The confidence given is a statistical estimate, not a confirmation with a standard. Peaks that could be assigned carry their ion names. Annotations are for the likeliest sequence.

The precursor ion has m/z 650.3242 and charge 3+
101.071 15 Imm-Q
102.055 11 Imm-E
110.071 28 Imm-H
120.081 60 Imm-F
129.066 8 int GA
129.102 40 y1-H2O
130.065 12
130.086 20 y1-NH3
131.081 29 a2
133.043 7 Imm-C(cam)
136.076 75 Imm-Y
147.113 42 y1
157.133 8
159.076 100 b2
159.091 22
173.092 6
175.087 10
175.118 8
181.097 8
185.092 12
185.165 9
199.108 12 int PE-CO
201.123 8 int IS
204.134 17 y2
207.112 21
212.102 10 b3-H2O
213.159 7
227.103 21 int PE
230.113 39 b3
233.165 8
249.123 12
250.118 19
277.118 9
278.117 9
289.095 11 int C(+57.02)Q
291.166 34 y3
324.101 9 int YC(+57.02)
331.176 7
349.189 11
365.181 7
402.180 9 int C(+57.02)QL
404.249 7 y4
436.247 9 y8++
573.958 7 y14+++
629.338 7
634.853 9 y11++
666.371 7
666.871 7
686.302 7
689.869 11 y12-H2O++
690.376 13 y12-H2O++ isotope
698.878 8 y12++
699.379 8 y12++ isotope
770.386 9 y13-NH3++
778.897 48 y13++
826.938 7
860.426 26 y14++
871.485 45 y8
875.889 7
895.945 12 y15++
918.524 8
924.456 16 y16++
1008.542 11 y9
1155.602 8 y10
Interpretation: TGAYC(+57.02)QLFHPEQLISGK
P(correct): 99%
Monoisotopic mass: 1947.9513 Da
Matched intensity: 77%
Bond coverage: 13 of 16
Taxon: Marchantia polymorpha
Measured neutral mass: 1947.951 Da
Order not fixed by the main ion series: P10-L13

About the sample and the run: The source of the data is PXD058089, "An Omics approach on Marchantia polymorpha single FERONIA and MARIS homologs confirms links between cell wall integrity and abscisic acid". The sample derives from Marchantia polymorpha. Recorded for this sample: run type: fraction series; material: thallus with rhizoids; pooled conditions: Tak-1, Tak-2, Mpfer-1, Mpmri-1; extract: strong cation exchange fractionation; fraction: SCX fraction 8. Protease used: trypsin. Instrument: Q Exactive Plus (fragmentation by HCD).